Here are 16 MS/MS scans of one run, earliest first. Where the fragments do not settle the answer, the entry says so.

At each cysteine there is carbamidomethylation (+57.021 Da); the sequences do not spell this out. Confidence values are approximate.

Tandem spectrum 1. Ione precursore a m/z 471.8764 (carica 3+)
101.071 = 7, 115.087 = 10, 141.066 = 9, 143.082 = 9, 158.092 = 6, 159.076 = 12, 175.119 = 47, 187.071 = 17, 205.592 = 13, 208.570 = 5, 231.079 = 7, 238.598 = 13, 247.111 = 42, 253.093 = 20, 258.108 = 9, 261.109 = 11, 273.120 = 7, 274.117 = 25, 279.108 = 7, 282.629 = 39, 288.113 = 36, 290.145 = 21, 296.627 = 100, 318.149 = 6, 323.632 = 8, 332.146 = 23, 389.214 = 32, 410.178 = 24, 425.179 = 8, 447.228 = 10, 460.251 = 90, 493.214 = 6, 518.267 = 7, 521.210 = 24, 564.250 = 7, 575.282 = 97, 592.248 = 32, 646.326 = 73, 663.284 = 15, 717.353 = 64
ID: none found

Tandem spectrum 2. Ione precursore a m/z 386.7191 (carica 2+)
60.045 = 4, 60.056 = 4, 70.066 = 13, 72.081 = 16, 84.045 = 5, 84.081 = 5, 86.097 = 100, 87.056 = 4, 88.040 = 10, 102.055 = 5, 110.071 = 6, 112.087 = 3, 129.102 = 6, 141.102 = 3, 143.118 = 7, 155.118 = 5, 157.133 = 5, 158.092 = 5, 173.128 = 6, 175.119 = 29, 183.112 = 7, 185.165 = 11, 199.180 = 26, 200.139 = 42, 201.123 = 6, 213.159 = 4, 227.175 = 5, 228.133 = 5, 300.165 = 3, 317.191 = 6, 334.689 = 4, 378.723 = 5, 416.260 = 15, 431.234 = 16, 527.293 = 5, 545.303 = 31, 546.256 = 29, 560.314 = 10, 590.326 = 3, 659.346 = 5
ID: NIEVAAR
Confidence: 0.75
Fragment ions: 72.08 -> immonium V, 84.05 -> immonium E-H2O, 86.10 -> immonium L/I, 87.06 -> a1, 102.06 -> immonium E, 112.09 -> immonium R-NH3, 158.09 -> y1-NH3, 175.12 -> y1, 200.14 -> a2, 228.13 -> b2, 300.17 -> y3-NH3, 317.19 -> y3, 416.26 -> y4, 527.29 -> y5-H2O, 545.30 -> y5

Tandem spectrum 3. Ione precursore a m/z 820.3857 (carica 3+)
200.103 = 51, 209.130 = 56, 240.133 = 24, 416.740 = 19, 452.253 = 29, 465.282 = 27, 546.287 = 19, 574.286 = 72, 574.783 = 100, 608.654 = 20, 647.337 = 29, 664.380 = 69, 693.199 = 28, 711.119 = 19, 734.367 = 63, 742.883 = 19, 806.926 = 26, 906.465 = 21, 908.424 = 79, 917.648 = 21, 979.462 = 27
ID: no reliable match

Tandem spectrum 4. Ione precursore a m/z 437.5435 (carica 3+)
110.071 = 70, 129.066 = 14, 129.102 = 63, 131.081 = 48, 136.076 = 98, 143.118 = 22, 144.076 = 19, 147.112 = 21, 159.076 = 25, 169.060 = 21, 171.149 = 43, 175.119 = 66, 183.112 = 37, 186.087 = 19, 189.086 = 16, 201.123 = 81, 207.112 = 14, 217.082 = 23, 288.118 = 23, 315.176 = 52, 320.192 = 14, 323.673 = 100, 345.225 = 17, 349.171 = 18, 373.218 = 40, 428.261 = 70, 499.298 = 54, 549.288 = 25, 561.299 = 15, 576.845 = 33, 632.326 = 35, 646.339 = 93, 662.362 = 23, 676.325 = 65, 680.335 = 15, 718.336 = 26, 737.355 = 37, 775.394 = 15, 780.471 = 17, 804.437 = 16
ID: unassigned

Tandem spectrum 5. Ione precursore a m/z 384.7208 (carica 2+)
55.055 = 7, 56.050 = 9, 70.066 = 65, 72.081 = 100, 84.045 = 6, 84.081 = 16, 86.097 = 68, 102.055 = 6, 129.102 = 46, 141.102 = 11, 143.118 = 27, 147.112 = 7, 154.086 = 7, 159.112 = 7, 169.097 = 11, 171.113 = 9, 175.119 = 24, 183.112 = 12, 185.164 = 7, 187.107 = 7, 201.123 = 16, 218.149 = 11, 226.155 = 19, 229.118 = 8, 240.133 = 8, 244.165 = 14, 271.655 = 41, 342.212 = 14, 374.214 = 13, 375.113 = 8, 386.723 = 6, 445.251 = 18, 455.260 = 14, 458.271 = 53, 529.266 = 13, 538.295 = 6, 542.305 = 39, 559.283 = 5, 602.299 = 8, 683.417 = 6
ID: no peptide assigned

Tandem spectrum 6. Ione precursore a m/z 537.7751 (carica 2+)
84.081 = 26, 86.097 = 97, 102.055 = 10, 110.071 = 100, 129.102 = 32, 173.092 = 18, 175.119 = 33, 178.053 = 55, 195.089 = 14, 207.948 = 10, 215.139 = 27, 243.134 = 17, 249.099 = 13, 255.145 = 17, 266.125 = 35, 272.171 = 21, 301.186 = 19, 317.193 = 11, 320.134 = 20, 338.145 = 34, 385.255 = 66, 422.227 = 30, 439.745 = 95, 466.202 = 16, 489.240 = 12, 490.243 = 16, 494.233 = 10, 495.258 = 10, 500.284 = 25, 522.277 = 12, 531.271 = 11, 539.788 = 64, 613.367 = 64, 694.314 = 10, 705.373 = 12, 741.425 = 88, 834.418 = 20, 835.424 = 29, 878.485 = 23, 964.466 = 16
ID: unknown

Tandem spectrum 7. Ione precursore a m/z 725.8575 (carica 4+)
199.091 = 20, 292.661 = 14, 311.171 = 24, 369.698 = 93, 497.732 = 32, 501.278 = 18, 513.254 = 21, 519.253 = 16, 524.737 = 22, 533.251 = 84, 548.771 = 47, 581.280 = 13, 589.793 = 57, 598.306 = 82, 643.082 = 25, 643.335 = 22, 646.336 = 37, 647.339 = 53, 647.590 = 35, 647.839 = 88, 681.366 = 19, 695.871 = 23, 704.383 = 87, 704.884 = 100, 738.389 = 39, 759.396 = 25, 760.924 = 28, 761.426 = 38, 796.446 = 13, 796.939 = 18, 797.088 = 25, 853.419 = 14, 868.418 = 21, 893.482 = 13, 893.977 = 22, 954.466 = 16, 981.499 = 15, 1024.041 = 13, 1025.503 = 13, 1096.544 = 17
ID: unknown

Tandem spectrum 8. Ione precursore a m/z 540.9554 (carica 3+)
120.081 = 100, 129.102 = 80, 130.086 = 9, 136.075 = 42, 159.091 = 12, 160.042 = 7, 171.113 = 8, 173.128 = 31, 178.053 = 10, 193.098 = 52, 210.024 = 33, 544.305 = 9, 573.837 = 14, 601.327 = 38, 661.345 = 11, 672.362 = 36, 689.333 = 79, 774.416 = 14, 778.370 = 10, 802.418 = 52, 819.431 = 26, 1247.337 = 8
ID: not identified

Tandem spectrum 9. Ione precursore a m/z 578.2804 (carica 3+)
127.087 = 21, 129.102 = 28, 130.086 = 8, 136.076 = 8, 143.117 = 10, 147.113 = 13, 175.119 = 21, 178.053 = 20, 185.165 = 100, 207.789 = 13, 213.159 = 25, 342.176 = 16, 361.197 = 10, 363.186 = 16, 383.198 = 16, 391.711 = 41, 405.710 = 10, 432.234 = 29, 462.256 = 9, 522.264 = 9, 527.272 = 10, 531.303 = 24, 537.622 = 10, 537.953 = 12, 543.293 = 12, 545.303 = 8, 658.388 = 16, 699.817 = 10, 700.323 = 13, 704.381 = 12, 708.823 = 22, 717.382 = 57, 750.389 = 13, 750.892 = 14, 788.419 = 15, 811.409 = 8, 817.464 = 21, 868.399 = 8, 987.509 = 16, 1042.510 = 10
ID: no reliable match

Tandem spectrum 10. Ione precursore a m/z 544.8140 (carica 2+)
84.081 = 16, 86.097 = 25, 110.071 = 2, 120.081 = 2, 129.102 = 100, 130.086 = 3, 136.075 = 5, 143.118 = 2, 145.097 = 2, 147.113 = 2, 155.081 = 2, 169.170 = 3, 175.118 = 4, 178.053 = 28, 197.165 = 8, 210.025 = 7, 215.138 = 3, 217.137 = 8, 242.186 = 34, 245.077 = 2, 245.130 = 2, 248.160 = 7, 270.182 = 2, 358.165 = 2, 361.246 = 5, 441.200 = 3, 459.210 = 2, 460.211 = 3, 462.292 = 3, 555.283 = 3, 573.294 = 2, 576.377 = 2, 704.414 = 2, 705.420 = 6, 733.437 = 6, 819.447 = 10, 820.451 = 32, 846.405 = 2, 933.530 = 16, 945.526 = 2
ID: unknown

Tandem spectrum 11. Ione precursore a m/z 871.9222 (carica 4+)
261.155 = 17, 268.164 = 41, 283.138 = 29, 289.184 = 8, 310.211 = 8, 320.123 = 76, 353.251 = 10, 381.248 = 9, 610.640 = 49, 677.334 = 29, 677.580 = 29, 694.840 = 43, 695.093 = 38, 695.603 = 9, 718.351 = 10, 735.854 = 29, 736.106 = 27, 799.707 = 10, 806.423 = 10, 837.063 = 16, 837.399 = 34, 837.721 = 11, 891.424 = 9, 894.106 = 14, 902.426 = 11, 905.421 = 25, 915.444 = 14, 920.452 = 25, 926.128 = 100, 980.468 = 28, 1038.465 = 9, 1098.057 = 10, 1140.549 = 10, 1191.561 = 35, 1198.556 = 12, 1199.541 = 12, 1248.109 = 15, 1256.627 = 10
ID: unidentified

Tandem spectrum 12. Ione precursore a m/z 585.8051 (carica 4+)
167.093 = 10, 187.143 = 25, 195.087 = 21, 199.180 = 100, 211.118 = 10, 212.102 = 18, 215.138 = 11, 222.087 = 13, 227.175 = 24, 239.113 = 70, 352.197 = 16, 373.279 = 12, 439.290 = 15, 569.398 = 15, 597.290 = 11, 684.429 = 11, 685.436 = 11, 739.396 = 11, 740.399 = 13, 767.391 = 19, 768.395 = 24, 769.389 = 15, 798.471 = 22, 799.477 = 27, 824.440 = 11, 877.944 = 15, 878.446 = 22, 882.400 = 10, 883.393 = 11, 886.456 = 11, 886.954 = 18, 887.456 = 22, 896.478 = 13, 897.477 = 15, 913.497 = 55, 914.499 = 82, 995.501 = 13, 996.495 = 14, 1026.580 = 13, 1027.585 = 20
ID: no reliable match

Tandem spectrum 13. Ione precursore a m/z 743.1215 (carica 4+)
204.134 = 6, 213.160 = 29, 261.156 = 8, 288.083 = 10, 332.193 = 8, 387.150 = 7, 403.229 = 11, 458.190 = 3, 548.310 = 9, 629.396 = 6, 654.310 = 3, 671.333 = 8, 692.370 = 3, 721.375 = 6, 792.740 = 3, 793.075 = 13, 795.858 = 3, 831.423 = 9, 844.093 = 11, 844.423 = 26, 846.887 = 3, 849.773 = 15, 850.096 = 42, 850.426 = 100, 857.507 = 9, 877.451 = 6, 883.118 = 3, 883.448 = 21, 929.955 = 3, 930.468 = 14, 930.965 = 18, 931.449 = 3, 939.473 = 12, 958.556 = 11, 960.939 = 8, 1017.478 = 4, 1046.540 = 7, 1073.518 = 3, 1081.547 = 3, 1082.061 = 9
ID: not identified

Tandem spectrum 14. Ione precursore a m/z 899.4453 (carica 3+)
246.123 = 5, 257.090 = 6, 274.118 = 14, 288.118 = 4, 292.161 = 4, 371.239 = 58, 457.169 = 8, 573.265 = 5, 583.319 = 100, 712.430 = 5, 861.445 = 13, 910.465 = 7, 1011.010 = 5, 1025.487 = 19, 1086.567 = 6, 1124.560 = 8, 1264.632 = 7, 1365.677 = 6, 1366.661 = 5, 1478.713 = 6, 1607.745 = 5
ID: none found

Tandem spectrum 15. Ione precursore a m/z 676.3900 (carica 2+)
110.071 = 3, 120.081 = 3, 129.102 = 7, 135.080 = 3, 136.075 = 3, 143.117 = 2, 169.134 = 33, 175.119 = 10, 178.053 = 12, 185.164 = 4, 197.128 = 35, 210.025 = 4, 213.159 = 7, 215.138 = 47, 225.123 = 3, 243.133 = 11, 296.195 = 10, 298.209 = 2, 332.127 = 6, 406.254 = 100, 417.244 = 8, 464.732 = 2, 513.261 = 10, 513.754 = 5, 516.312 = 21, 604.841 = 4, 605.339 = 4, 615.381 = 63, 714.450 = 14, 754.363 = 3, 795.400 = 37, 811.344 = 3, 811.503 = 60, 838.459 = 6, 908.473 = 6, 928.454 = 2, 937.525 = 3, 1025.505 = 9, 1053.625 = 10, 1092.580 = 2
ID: no confident match

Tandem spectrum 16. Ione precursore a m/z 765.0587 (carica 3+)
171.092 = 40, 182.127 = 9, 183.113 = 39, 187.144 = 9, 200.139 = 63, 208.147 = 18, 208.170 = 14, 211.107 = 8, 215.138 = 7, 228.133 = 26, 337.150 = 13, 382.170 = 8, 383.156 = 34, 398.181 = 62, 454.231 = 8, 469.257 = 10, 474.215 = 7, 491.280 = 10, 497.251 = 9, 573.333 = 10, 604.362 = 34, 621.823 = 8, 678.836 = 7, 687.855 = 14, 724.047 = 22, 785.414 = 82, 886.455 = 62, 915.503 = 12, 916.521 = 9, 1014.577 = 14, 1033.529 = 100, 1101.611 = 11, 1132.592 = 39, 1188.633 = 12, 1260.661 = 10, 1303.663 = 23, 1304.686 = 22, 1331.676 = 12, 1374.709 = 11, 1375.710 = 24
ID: no reliable match

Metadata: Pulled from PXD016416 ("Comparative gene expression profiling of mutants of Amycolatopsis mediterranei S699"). In terms of species, the sample is from Amycolatopsis mediterranei S699. Proteome profiling compares wild type Amycolatopsis mediterranei S699 with the mutant DCO#34, which produces 24-desmethylrifamycin B, at 42 h and 96 h of growth to study how rifamycin and its analog are made. A strain that does not produce the analog serves as negative control. Recorded for this sample: material: cells. The sample was digested using trypsin. The measurements were made on Q Exactive.